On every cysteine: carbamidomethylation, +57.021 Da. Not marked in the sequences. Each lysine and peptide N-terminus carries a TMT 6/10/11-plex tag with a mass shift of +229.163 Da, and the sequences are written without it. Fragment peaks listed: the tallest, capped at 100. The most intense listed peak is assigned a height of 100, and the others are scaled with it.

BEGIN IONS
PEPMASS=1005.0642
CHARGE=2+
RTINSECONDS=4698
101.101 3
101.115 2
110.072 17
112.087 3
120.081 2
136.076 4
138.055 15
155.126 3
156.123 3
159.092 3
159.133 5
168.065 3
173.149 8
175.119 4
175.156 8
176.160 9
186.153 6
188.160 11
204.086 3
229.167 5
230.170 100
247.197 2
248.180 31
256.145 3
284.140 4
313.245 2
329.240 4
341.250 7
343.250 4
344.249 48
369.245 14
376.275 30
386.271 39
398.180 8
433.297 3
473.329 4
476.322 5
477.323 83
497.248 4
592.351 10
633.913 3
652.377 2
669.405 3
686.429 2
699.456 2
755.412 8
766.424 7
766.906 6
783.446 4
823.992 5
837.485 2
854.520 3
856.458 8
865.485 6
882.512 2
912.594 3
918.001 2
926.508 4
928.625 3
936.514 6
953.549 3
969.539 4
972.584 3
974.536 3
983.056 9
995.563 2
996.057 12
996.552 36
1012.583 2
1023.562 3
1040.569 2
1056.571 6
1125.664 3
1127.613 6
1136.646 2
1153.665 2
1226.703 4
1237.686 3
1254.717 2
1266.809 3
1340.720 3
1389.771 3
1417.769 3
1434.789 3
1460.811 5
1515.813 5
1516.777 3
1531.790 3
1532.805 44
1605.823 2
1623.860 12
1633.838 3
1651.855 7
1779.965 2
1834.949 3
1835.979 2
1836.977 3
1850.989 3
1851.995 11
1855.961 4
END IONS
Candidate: RPWNVASLTYDTK, 0.99
Mods: only the fixed ones | Bond coverage: 11 of 12 | Protein match: Complement component C9 (C9, Q3MHN2) | Location: 193-205 | Protein's organism: Bos taurus | Order not shown by the fragments: P2-W3
Marked peaks: y1 at 376.275, y2 at 477.323, y3 at 592.351, y4 at 755.412, y5 at 856.458, y6 at 969.539, y7 at 1056.571, y8 at 1127.613, y10 at 1340.720, y12 at 1623.860, b1 at 386.271, b3 at 669.405, b4 at 783.446, b5 at 882.512, b6 at 953.549, b7 at 1040.569, b8 at 1153.665, b9 at 1254.717, b10 at 1417.769, b11 at 1532.805, b11^2 at 766.906, b12 at 1633.838, y12-H2O at 1605.823, b3-NH3 at 652.377, b4-NH3 at 766.424, b5-NH3 at 865.485, b6-NH3 at 936.514, b7-NH3 at 1023.562, b8-NH3 at 1136.646, b9-NH3 at 1237.686, a5 at 854.520, a7 at 1012.583, a8 at 1125.664, precursor-H2O^2 at 996.057, precursor-NH3^2 at 996.552, internal PW-CO at 256.145, internal PW at 284.140, internal PWN at 398.180, internal PWNV at 497.248, immonium R-NH3 at 112.087, immonium Y at 136.076, immonium W at 159.092, whole tag at 230.170

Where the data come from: Sample species: Bos taurus. Sample details: material: serum. Proteins were digested with trypsin. For these measurements the instrument was Q Exactive.